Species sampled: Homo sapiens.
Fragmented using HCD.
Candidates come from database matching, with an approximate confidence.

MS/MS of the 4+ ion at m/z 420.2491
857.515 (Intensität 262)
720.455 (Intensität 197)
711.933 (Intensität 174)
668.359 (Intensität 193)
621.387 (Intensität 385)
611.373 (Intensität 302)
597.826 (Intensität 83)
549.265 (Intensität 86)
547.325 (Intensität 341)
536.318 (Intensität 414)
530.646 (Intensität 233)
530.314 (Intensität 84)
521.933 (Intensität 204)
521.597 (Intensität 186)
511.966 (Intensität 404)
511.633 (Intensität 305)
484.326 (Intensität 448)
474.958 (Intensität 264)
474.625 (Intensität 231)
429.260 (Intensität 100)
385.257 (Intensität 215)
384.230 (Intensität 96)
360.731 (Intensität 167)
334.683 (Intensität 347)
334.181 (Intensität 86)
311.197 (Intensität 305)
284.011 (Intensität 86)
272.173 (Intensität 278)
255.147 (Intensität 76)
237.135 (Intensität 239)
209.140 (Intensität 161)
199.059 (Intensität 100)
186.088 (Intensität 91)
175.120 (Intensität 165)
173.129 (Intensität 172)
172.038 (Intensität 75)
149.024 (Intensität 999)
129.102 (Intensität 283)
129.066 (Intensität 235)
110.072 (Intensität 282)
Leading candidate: AGQTVKHVHVHVLPR 0.99
Mass error: +5.1 ppm; Explained intensity: 56%; Backbone bonds with an ion: 12 of 14; Protein match: Bis(5'-adenosyl)-triphosphatase (FHIT, P49789); Species: Homo sapiens; Order not fixed by the main ion series: T4-V5, H7-V8
Identified fragments:
857.515 (Intensität 262) (y7)
720.455 (Intensität 197) (y6)
711.933 (Intensität 174) (n/a)
668.359 (Intensität 193) (n/a)
621.387 (Intensität 385) (y5)
611.373 (Intensität 302) (y10^2+)
597.826 (Intensität 83) (b11^2+)
549.265 (Intensität 86) (n/a)
547.325 (Intensität 341) (y9^2+)
536.318 (Intensität 414) (y14^3+)
530.646 (Intensität 233) (n/a)
530.314 (Intensität 84) (n/a)
521.933 (Intensität 204) (n/a)
521.597 (Intensität 186) (n/a)
511.966 (Intensität 404) (n/a)
511.633 (Intensität 305) (n/a)
484.326 (Intensität 448) (y4)
474.958 (Intensität 264) (y12^3+ isotope)
474.625 (Intensität 231) (y12^3+)
429.260 (Intensität 100) (y7^2+)
385.257 (Intensität 215) (y3)
384.230 (Intensität 96) (n/a)
360.731 (Intensität 167) (y6^2+)
334.683 (Intensität 347) (n/a)
334.181 (Intensität 86) (n/a)
311.197 (Intensität 305) (y5^2+)
284.011 (Intensität 86) (n/a)
272.173 (Intensität 278) (y2)
255.147 (Intensität 76) (y2-NH3)
237.135 (Intensität 239) (internal HV)
209.140 (Intensität 161) (internal HV-CO)
199.059 (Intensität 100) (n/a)
186.088 (Intensität 91) (internal GQ)
175.120 (Intensität 165) (y1)
173.129 (Intensität 172) (n/a)
172.038 (Intensität 75) (n/a)
149.024 (Intensität 999) (n/a)
129.102 (Intensität 283) (n/a)
129.066 (Intensität 235) (b2)
110.072 (Intensität 282) (Imm-H)